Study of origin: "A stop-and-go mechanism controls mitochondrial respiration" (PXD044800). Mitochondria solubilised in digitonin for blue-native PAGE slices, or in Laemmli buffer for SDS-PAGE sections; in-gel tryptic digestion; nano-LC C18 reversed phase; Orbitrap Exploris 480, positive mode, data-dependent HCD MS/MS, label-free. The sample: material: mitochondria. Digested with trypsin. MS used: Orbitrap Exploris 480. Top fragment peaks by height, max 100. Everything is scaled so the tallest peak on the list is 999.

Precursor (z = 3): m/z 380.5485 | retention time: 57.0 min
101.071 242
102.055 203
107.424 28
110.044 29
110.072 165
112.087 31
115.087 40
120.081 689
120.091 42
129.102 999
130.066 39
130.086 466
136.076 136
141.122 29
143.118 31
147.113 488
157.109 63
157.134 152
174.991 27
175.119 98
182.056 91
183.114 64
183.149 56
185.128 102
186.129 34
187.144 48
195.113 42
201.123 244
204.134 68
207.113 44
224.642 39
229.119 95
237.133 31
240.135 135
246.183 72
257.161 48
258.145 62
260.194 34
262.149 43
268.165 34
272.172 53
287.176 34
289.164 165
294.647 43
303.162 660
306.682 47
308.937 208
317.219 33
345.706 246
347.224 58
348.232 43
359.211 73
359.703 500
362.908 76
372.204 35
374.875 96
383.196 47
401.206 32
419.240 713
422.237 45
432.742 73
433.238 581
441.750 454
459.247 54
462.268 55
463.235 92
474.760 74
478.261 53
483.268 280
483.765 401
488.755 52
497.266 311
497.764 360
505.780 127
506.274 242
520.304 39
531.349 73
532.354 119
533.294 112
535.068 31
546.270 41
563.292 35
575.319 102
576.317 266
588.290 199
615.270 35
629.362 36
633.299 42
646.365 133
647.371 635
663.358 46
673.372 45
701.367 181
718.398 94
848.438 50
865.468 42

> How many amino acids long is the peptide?
Length: 8 residues.

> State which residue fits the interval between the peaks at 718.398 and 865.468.
Gap of 147.070 observed, consistent with residue mass 147.068 for phenylalanine (F).

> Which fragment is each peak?
147.113 y1 +K
422.237 y3 +FQ
268.165 y4(2+) +L
157.109 b2(2+) +RR
303.162 b4(2+) +YE
718.398 b5 +L
359.703 b5(2+)
865.468 b6 +F
433.238 b6(2+)
497.266 b7(2+) +Q
129.102 y1-18
130.086 y1-17
257.161 y2-18
258.145 y2-17
483.268 y7-18(2+)
459.247 b3-17
588.290 b4-17
294.647 b4-17(2+)
701.367 b5-17
848.438 b6-17
488.755 b7-17(2+)
374.875 precursor-17(3+)
101.071 Imm-Q
102.055 Imm-E
112.087 Imm-R-17
120.081 Imm-F
136.076 Imm-Y
497.764 b7(2+) 13C

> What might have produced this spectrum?
1. RRYELFQK: 0.99

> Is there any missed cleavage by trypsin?
Total missed: 2 (after R1 and R2).

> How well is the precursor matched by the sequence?
Error in ppm: -0.9 (calculated m/z 380.5489).

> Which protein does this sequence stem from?
Altered inheritance rate of mitochondria protein 25 (AIM25, P47140), residues 203 to 210.

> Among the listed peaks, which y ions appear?
y1, y3 and y4.